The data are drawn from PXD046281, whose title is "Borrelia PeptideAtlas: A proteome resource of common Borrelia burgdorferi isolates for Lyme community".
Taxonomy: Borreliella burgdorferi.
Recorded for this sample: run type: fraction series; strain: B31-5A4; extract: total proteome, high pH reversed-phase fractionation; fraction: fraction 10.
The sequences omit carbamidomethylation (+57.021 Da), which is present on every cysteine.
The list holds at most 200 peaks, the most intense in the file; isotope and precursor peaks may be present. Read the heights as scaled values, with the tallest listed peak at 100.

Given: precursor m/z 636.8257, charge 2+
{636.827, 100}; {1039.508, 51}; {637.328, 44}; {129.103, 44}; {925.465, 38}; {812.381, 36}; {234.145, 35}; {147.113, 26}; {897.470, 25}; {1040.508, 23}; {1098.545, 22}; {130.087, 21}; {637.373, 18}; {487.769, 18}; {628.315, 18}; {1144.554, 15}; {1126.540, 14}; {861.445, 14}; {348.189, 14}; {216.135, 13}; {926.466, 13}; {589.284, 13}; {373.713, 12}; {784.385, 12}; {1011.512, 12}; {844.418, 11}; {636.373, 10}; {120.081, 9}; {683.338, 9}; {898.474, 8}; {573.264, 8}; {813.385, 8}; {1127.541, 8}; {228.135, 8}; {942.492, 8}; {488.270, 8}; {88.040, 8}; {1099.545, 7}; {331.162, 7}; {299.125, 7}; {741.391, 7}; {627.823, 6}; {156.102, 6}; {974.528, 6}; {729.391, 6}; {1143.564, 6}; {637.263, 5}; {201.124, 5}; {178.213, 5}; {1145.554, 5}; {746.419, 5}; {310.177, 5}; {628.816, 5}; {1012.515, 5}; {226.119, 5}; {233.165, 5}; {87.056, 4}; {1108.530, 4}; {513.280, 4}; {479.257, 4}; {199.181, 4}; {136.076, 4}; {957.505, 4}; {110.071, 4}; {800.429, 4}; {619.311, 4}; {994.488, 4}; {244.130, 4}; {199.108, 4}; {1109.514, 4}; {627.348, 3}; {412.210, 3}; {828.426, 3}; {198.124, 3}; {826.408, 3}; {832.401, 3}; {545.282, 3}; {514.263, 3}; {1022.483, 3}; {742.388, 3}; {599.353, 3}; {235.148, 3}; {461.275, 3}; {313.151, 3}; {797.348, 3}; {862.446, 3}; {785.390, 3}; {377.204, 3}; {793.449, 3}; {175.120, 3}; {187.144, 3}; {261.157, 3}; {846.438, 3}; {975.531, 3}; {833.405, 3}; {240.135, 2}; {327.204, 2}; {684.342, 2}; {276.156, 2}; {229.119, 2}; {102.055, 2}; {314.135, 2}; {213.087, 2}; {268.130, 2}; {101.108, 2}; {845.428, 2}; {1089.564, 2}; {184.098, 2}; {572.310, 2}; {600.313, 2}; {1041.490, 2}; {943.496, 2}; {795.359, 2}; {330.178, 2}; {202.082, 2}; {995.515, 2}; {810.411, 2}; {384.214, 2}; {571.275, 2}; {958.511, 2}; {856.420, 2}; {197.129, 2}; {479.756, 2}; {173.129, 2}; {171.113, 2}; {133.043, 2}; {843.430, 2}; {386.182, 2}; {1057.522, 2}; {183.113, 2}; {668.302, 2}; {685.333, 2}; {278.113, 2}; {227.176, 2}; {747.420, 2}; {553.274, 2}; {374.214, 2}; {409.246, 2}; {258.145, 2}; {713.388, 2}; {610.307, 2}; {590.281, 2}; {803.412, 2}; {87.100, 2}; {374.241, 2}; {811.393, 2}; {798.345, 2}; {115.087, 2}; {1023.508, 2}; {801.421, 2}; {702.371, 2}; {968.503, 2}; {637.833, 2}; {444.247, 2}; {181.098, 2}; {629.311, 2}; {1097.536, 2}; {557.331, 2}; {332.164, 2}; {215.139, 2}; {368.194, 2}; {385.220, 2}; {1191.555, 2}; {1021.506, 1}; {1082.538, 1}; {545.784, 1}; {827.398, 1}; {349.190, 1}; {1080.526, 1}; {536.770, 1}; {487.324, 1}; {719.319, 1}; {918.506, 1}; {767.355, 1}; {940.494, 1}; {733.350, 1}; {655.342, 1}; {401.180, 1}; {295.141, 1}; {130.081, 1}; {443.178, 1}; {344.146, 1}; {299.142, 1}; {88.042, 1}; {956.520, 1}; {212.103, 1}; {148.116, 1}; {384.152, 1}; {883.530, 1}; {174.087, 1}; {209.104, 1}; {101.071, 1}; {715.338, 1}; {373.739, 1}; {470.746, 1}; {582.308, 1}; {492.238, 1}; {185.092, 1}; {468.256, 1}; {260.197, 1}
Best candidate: [Acetyl]-DN[Deamidated]NILAQINSK
P(correct): 40%
Other possibilities: [Acetyl]-DNN[Deamidated]ILAQINSK, probability 30%; [Acetyl]-DNNILAQ[Deamidated]INSK, probability 20%
Precursor neutral mass: 1271.637 Da
Annotated peaks, assuming the first: 636.827 -> precursor 2+ | 1039.508 -> b9 | 637.328 -> precursor 2+ 13C | 129.103 -> y1-H2O | 925.465 -> b8 | 812.381 -> b7 | 234.145 -> y2 | 147.113 -> y1 | 897.470 -> a8 | 1040.508 -> b9 13C | 1098.545 -> a10 | 130.087 -> y1-NH3 | 628.315 -> precursor-NH3 2+ | 1126.540 -> b10 | 348.189 -> y3 | 216.135 -> y2-H2O | 926.466 -> b8 13C | 784.385 -> a7 | 1011.512 -> a9 | 898.474 -> a8 13C | 813.385 -> b7 13C | 1127.541 -> b10 13C | 228.135 -> NI internal | 88.040 -> imm. D | 1099.545 -> a10 13C | 331.162 -> y3-NH3 | 627.823 -> precursor-H2O 2+ | 628.816 -> precursor-NH3 2+ 13C | 1012.515 -> a9 13C | 87.056 -> imm. N | 1108.530 -> b10-H2O | 199.181 -> IL-CO internal | 1109.514 -> b10-NH3 | 1022.483 -> b9-NH3 | 235.148 -> y2 13C | 461.275 -> y4 | 785.390 -> a7 13C | 101.108 -> imm. K | 572.310 -> y5-NH3 | 795.359 -> b7-NH3 | 330.178 -> y3-H2O | 202.082 -> NS internal | 227.176 -> IL internal | 637.833 -> precursor 2+ 13C2 | 444.247 -> y4-NH3 | 629.311 -> precursor-NH3 2+ 13C2 | 332.164 -> y3-NH3 13C | 1021.506 -> b9-H2O | 349.190 -> y3 13C | 148.116 -> y1 13C | 174.087 -> NS-CO internal | 101.071 -> imm. Q